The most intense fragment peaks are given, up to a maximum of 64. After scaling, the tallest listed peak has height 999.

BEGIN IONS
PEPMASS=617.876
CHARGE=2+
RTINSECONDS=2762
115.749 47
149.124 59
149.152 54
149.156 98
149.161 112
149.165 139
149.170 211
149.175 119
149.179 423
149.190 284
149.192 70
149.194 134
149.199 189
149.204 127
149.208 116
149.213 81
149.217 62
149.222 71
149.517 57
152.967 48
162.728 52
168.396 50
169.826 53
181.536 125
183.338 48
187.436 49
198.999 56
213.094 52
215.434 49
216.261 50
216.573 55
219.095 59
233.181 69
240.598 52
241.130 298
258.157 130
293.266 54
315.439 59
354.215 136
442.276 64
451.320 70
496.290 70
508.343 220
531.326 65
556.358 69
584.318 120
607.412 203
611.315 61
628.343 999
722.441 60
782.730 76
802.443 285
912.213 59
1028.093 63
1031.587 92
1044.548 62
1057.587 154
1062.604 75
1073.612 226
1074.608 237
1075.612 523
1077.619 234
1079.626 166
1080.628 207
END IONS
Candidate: TRLAADVGK[TMTpro]
Conf.: 0.99
Mods: a TMTpro tag on K9 | Chemical formula: C47[13C]7H96N14[15N]2O16 | Calculated monoisotopic mass: 1233.7366 Da | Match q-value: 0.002 | Measured neutral mass: 1233.737 Da | Residues whose order the peaks leave open: T1-R2, L3-A4
Fragment annotation: b(6) = 628.34 | b(2)-NH3 = 241.13 | y(2) = 508.34 | y(3) = 607.41 | b(3)-NH3 = 354.22 | b(2) = 258.16 | b(5)-NH3 = 496.29 | y(1) = 451.32 | b(4) = 442.28 | b(6)-NH3 = 611.32 | y(4) = 722.44

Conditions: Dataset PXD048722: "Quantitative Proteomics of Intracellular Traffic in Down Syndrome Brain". Sample source (organism): Mus musculus. Sample details: strain: Ts65Dn x B6C3F1 offspring; material: cerebral cortex synaptic fraction; extract: Triton-insoluble synaptic fraction. Enzyme: trypsin. Measurements were performed with Orbitrap Fusion as the instrument.